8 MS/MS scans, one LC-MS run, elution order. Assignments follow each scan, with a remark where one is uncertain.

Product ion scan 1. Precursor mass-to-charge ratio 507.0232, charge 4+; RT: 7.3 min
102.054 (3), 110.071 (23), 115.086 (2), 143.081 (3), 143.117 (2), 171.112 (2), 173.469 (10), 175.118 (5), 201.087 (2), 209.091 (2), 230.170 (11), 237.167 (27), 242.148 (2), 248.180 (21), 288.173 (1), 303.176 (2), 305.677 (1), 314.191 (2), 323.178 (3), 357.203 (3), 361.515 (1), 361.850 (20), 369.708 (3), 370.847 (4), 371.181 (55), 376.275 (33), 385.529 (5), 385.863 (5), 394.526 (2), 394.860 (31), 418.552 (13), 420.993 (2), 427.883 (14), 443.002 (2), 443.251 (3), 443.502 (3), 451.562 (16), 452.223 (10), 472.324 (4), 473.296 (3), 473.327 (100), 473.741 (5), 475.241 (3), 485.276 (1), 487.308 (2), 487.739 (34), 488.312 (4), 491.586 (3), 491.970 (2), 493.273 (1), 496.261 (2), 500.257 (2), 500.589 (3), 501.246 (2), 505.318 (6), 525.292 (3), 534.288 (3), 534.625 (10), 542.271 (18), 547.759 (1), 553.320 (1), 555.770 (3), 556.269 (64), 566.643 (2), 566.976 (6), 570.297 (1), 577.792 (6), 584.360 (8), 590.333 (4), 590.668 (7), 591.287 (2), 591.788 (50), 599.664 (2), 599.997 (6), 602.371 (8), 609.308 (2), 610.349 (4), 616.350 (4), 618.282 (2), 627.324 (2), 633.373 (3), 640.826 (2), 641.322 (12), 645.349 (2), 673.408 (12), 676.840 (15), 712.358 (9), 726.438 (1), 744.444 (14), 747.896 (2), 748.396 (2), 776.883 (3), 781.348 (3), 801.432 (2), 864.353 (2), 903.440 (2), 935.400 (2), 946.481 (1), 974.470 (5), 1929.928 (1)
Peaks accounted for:
  376.28 y1
  473.33 y2
  237.17 y2^2+
  602.37 y3
  673.41 y4
  744.44 y5
  645.35 b3
  323.18 b3^2+
  903.44 b5
  452.22 b5^2+
  974.47 b6
  487.74 b6^2+
  556.27 b7^2+
  371.18 b7^3+
  591.79 b8^2+
  394.86 b8^3+
  641.32 b9^2+
  427.88 b9^3+
  676.84 b10^2+
  451.56 b10^3+
  712.36 b11^2+
  475.24 b11^3+
  776.88 b12^2+
  584.36 y3-H2O
  726.44 y5-H2O
  547.76 b7-NH3^2+
  946.48 a6
  115.09 int. AA-CO
  143.08 int. AA
  143.12 int. AV-CO
  171.11 int. AV
  201.09 int. EA
  242.15 int. AVA
  102.05 E immonium
  110.07 H immonium
  230.17 cleaved tag
Rank 1: [TMT6plex]-RSD[Carbamidomethyl]EEAHAVAAEPK[TMT6plex]
Match confidence: 0.70
Alternatives: something else (confidence 0.30)

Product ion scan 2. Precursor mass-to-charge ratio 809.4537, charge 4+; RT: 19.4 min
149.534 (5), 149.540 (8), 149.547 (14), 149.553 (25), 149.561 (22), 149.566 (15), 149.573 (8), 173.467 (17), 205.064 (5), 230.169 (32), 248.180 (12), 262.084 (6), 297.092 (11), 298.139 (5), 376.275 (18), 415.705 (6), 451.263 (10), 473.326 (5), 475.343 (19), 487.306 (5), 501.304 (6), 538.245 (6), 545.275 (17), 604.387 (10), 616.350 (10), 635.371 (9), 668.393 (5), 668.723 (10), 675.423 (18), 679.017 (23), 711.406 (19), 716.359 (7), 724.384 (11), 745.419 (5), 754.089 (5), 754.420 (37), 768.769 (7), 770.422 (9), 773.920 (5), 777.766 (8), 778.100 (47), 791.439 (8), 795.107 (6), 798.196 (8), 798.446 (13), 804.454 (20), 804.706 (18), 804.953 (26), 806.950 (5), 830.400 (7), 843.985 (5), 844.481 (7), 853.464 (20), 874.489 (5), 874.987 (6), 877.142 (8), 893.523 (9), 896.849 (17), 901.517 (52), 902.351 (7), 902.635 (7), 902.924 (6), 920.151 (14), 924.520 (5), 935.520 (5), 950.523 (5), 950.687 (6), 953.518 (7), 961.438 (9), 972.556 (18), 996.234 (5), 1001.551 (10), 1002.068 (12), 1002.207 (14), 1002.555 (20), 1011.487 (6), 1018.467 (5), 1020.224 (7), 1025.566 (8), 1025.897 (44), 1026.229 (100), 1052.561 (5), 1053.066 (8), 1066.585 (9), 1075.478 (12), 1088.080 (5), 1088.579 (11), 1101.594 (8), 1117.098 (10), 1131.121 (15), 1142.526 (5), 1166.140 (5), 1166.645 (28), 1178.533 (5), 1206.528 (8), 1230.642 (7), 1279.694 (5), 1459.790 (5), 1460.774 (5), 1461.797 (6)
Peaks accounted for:
  376.28 y1
  475.34 y2
  604.39 y3
  675.42 y4
  901.52 y6
  451.26 y6^2+
  972.56 y7
  1101.59 y8
  1230.64 y9
  843.99 y11^2+
  893.52 y12^2+
  1001.55 y14^2+
  1166.14 y17^2+
  777.77 y17^3+
  896.85 y18^3+
  545.28 b3
  501.30 b5^2+
  616.35 b7^2+
  724.38 b9^2+
  773.92 b10^2+
  635.37 b11^3+
  668.39 b12^3+
  711.41 b13^3+
  1131.12 b14^2+
  754.42 b14^3+
  1166.65 b15^2+
  778.10 b15^3+
  1279.69 b17^2+
  853.46 b17^3+
  877.14 b18^3+
  920.15 b19^3+
  298.14 int. EAP
  230.17 cleaved tag
  668.72 b12^3+ M+1
  844.48 y11^2+ M+1
Rank 1: [TMT6plex]-AEDK[TMT6plex]VTESEVK[TMT6plex]VEEAPEAEVK[TMT6plex] selected as M+2
Match confidence: 0.99
Alternatives: none close
PTMs: a TMT 6/10/11-plex tag on the N-terminus, a TMT 6/10/11-plex tag on K4, a TMT 6/10/11-plex tag on K11 and a TMT 6/10/11-plex tag on K21; Chemical formula: C130[13C]16H242N28[15N]4O48; Matched intensity: 42%; Protein: Uncharacterized protein (CTHT_0052820, G0SDS5)

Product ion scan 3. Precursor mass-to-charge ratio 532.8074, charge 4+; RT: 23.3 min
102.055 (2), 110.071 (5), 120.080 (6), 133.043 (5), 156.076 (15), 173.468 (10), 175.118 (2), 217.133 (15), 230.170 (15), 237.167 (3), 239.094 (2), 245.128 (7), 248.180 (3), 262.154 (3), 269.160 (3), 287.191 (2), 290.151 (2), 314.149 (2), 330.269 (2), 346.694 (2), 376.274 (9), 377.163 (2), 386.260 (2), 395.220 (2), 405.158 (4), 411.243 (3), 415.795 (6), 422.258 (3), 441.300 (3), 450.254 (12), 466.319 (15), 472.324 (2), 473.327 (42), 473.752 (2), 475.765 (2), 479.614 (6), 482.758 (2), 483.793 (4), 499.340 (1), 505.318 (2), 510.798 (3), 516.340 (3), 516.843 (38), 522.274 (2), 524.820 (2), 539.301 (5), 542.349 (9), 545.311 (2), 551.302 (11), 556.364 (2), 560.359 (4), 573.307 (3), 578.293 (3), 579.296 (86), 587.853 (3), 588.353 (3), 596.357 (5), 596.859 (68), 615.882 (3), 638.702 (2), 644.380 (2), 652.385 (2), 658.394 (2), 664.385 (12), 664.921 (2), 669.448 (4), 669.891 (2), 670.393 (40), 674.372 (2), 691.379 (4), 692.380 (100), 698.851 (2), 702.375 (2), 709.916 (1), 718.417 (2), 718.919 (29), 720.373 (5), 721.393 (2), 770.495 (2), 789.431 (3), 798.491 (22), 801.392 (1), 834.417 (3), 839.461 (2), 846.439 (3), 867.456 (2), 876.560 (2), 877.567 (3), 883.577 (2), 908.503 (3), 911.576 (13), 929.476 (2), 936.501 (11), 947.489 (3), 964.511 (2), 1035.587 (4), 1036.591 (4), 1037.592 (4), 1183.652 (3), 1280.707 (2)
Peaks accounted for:
  376.27 y1
  473.33 y2
  237.17 y2^2+
  415.80 y3^2+
  466.32 y4^2+
  516.84 y5^2+
  596.86 y6^2+
  670.39 y7^2+
  718.92 y8^2+
  479.61 y8^3+
  287.19 b1
  450.25 b2
  579.30 b3
  692.38 b4
  789.43 b5
  936.50 b6
  587.85 y6-H2O^2+
  709.92 y8-H2O^2+
  674.37 b4-H2O
  422.26 a2
  551.30 a3
  664.39 a4
  908.50 a6
  217.13 int. PF-CO
  245.13 int. PF
  405.16 int. PFC[Carbamidomethyl]
  542.35 int. TTK[TMT6plex]-H2O
  556.36 int. TK[TMT6plex]P
  560.36 int. TTK[TMT6plex]
  964.51 int. PFC[Carbamidomethyl]TTK[TMT6plex]
  102.06 E immonium
  120.08 F immonium
  133.04 C(cam) immonium
  230.17 cleaved tag
  588.35 y6-H2O^2+ M+1
Rank 1: [TMT6plex]-GYELPFC[Carbamidomethyl]TTK[TMT6plex]PK[TMT6plex]
Match confidence: 0.99
Alternatives: none close
PTMs: a TMT 6/10/11-plex tag on the N-terminus, carbamidomethylation on C7, a TMT 6/10/11-plex tag on K10 and a TMT 6/10/11-plex tag on K12; Chemical formula: C90[13C]12H161N18[15N]3O25S; Matched intensity: 73%; Protein: C3H1-type domain-containing protein (CTHT_0018490, G0S2U2); Cleavage: one end was not made by the enzyme

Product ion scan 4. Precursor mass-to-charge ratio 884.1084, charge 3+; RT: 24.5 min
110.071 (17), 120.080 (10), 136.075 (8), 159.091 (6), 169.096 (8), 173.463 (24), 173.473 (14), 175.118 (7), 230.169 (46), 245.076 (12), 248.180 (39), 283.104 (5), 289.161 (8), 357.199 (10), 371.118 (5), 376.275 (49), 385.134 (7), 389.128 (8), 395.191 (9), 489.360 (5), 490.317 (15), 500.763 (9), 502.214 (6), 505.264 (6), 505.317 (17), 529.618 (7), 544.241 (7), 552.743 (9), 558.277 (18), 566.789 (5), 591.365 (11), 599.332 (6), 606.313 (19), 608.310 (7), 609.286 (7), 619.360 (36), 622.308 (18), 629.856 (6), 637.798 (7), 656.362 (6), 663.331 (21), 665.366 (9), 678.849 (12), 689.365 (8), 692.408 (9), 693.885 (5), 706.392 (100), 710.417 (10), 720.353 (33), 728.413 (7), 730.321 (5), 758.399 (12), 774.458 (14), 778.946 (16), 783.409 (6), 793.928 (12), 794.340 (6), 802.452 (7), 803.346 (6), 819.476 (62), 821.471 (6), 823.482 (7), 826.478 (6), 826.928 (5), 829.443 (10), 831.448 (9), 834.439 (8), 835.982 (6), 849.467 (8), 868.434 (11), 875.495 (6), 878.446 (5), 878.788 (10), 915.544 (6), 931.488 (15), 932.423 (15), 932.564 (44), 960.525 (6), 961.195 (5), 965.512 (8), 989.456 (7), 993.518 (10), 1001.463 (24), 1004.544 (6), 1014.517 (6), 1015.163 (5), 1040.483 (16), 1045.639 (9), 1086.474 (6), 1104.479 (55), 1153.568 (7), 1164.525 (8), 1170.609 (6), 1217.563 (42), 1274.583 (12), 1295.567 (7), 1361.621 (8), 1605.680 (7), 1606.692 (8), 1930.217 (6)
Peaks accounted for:
  376.28 y1
  505.32 y2
  619.36 y3
  706.39 y4
  819.48 y5
  932.56 y6
  1045.64 y7
  831.45 y13^2+
  505.26 b2
  606.31 b3
  663.33 b4
  720.35 b5
  932.42 b7
  989.46 b8
  1104.48 b9
  1217.56 b10
  1274.58 b11
  1361.62 b12
  1605.68 b14
  689.37 y4-NH3
  802.45 y5-NH3
  915.54 y6-NH3
  599.33 b4-CH4SO
  868.43 b7-CH4SO
  1040.48 b9-CH4SO
  1086.47 b9-H2O
  1153.57 b10-CH4SO
  878.45 precursor-NH3^3+
  245.08 int. N[Deamidated]E
  385.13 int. PDGD
  389.13 int. GSN[Deamidated]E
  230.17 cleaved tag
  878.79 precursor-NH3^3+ M+1
  1606.69 b14 M+1
Rank 1: [TMT6plex]-M[Oxidation]QTGGPDGDLGSN[Deamidated]EILLSNEK[TMT6plex]
Match confidence: 0.95
Alternatives: none close
PTMs: a TMT 6/10/11-plex tag on the N-terminus, oxidation on M1, deamidation on N13 and a TMT 6/10/11-plex tag on K21; Chemical formula: C105[13C]8H186N26[15N]2O42S; Matched intensity: 54%; Protein: NAD-specific glutamate dehydrogenase (CTHT_0027020, G0S6V6)

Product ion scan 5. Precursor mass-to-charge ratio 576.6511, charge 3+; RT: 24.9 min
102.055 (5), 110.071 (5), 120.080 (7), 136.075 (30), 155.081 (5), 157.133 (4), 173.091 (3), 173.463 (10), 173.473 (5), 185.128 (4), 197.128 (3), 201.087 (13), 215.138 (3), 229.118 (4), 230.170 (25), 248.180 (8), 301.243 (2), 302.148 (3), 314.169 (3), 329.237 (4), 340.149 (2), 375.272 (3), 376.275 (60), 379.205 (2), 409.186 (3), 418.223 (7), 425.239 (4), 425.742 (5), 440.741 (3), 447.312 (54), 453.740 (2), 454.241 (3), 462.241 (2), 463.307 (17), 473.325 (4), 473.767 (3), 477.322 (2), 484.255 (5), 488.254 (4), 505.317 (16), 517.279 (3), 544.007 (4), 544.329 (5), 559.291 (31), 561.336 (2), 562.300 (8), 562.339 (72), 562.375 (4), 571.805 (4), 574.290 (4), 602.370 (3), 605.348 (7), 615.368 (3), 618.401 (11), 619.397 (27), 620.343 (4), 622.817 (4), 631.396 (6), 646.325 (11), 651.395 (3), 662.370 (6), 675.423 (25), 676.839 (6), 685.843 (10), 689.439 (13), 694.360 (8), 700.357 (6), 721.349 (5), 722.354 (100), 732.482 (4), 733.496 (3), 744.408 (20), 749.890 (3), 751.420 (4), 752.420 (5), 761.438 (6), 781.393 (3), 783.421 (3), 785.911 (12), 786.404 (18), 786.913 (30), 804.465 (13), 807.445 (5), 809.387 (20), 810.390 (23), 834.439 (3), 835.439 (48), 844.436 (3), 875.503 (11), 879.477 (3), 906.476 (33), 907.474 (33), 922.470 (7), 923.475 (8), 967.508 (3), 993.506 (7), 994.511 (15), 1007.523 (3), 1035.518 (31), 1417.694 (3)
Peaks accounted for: no assignments
Rank 1: not identified

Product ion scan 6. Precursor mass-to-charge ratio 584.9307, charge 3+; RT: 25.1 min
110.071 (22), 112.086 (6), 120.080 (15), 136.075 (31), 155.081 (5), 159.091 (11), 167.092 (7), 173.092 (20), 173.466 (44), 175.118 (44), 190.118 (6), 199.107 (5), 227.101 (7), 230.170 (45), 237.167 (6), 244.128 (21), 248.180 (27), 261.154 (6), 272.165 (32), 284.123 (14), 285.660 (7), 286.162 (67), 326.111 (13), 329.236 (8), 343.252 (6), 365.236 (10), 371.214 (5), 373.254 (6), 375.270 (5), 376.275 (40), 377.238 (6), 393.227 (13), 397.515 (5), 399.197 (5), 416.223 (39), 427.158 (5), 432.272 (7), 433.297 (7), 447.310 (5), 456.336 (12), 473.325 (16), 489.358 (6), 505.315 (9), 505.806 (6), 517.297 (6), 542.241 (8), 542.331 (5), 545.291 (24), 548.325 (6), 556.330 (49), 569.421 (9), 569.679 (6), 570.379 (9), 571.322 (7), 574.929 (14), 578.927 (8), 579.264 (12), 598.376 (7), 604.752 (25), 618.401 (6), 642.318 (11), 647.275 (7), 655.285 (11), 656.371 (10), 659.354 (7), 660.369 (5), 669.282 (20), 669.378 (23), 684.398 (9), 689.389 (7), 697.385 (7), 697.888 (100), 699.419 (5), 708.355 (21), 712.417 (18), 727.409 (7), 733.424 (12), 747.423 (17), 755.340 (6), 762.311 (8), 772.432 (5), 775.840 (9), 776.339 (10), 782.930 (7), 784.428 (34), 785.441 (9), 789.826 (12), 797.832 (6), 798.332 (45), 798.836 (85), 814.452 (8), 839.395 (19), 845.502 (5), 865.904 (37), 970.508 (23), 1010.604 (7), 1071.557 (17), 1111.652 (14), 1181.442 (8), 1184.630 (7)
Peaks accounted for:
  175.12 y1
  416.22 y4
  284.12 y5^2+
  604.75 y10^2+
  669.28 y11^2+
  545.29 b2
  708.36 b3
  839.40 b4
  399.20 y4-NH3
  647.28 y6-NH3
  517.30 a2
  578.93 precursor-H2O^3+
  579.26 precursor-NH3^3+
  112.09 R-NH3 immonium
  136.08 Y immonium
  159.09 W immonium
  230.17 cleaved tag
Rank 1: [TMT6plex]-WEYMYSPEPGSR with a sodium ion in place of a proton (+21.982 Da) (unlocalised)
Match confidence: 0.90
Alternatives: none close
Protein: coproporphyrinogen oxidase (CTHT_0005000, G0RY10)

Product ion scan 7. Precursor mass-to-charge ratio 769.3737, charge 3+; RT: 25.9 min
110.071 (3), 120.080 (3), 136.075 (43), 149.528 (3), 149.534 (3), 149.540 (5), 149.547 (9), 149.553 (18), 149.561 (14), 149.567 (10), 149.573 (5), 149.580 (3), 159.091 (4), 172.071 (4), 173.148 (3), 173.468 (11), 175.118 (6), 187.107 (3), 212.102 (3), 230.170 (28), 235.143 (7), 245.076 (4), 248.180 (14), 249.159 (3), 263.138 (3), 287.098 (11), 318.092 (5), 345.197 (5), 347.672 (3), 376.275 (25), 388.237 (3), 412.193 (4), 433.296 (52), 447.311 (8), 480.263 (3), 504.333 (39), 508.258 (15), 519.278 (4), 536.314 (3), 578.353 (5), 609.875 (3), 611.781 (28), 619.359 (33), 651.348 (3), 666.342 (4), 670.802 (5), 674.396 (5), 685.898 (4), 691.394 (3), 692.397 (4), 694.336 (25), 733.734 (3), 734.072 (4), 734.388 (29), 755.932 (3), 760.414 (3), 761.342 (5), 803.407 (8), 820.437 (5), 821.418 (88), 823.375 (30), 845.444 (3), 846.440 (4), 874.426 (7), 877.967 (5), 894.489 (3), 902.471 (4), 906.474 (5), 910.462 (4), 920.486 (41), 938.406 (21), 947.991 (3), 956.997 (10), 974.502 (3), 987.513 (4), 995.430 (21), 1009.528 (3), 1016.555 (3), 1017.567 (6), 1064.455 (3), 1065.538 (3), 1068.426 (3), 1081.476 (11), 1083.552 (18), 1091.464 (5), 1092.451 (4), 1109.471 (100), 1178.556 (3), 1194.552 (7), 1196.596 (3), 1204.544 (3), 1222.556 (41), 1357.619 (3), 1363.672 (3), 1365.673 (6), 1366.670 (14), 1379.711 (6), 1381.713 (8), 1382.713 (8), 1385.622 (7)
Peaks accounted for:
  376.28 y1
  433.30 y2
  504.33 y3
  619.36 y4
  734.39 y5
  821.42 y6
  920.49 y7
  1083.55 y8
  345.20 b1
  508.26 b2
  694.34 b3
  823.38 b4
  938.41 b5
  995.43 b6
  1109.47 b7
  1222.56 b8
  1385.62 b9
  803.41 y6-H2O
  902.47 y7-H2O
  1065.54 y8-H2O
  1091.46 b7-H2O
  1092.45 b7-NH3
  1204.54 b8-H2O
  480.26 a2
  666.34 a3
  1081.48 a7
  1194.55 a8
  1357.62 a9
  172.07 int. GN
  187.11 int. VS
  235.14 int. YV-CO
  245.08 int. ED
  263.14 int. YV
  287.10 int. DGN
  318.09 int. SDD
  136.08 Y immonium
  159.09 W immonium
  230.17 cleaved tag
Rank 1: [TMT6plex]-DYWEDGNLYVSDDAGK[TMT6plex] selected as M+1
Match confidence: 0.99
Alternatives: none close
PTMs: a TMT 6/10/11-plex tag on the N-terminus and a TMT 6/10/11-plex tag on K16; Chemical formula: C97[13C]8H151N21[15N]2O35; Matched intensity: 69%; Protein: Vacuolar protein sorting/targeting protein 10 (CTHT_0009300, G0S0A2)

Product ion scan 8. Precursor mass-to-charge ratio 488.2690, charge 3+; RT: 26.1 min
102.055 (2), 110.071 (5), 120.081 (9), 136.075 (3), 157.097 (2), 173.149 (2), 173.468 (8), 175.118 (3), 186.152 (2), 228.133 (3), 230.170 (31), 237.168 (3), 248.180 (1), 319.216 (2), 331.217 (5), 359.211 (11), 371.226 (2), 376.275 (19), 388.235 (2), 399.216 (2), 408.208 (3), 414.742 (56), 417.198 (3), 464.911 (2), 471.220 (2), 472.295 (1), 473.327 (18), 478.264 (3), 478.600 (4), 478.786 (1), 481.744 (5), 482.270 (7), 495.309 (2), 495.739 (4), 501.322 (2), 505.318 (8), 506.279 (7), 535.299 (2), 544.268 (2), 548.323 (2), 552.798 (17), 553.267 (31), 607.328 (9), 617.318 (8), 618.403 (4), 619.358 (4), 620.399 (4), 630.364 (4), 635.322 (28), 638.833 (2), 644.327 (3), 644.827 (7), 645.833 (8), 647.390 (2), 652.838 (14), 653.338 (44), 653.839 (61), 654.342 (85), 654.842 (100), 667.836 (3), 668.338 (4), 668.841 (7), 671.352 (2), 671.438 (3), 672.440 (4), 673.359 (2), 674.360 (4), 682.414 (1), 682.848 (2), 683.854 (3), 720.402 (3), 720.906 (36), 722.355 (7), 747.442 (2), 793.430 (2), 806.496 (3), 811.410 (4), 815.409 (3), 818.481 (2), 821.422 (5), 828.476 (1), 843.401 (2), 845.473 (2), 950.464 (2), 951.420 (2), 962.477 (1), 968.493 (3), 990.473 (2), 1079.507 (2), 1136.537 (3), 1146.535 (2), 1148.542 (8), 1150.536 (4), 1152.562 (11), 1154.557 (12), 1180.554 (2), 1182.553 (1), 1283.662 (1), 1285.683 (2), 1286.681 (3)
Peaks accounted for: no assignments
Rank 1: unassigned

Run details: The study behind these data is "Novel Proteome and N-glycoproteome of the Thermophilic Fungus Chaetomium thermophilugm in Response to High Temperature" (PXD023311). Sample: Thermochaetoides thermophila. Sample details: strain: CGMCC 3.17990; material: mycelium; medium: CCM medium; time: 3 days growth; temperature: 30, 50 and 55 °C mixed in one TMT set; fraction: 2. Peptides were generated by digestion with trypsin. Spectra from Q Exactive Plus, fragmentation method HCD.